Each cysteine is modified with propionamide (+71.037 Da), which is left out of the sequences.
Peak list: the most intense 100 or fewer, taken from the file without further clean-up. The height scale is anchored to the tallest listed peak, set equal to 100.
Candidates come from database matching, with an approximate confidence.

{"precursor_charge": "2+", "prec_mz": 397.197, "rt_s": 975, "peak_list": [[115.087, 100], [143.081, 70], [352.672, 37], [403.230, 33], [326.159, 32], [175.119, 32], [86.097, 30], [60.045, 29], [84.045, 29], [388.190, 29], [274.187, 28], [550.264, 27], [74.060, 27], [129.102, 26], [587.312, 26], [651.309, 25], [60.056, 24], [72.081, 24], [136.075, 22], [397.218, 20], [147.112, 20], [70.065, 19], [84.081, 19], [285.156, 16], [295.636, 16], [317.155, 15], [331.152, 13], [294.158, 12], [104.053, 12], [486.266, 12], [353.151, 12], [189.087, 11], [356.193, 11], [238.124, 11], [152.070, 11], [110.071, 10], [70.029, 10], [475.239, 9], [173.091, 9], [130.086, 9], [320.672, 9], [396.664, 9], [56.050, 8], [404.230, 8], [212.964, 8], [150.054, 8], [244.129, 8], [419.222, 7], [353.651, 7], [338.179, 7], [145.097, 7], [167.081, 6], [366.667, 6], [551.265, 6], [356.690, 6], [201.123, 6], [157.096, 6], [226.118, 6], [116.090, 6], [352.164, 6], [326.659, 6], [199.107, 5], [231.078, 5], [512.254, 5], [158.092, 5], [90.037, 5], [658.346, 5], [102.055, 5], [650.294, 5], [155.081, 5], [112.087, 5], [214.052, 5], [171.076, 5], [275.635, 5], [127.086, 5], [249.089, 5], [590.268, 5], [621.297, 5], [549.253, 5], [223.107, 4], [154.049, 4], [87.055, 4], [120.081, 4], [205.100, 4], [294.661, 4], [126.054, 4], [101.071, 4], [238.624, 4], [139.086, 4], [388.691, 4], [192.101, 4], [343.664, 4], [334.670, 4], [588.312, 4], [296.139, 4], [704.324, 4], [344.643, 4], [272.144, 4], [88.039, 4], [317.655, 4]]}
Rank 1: AATM(ox)EVR [very strong]
Mods: oxidation on M4
Molecular formula: C31H56N10O12S
Explained intensity: 54%
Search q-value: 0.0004
From protein: Epiplakin 1 (EPPK1, A0A3Q1LMV9)
Taxon: Bos taurus
Observed mass: 792.379 Da
Order taken from the database: none
Interpreted peaks: 72.081 [immonium V], 74.060 [immonium T], 84.045 [immonium E-18], 102.055 [immonium E], 104.053 [immonium M], 112.087 [immonium R-17], 115.087 [a2], 116.090 [a2 13C], 143.081 [b2], 145.097 [int. AT-28], 155.081 [int. AT-18], 158.092 [y1-17], 173.091 [int. AT], 175.119 [y1], 226.118 [b3-18], 231.078 [int. TM(ox)-18], 244.129 [b3], 249.089 [int. TM(ox)], 274.187 [y2], 275.635 [y4(2+)], 294.158 [y5-64(2+)], 294.661 [y5-64(2+) 13C], 317.155 [y5-18(2+)], 317.655 [y5-18(2+) 13C], 326.159 [y5(2+)], 326.659 [y5(2+) 13C], 352.672 [y6-18(2+)], 388.190 [precursor-18(2+)], 388.691 [precursor-18(2+) 13C], 403.230 [y3], 404.230 [y3 13C], 486.266 [y4-64], 550.264 [y4], 551.265 [y4 13C], 587.312 [y5-64], 588.312 [y5-64 13C], 651.309 [y5], 658.346 [y6-64]

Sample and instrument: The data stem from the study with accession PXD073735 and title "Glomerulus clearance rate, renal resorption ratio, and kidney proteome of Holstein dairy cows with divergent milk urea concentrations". The material is from Bos taurus. Sample details: strain: German Holstein; material: kidney cortex and medulla; medium: total mixed ration, 15% crude protein. Proteins were cut into peptides with trypsin. The peptides were measured on Q Exactive HF.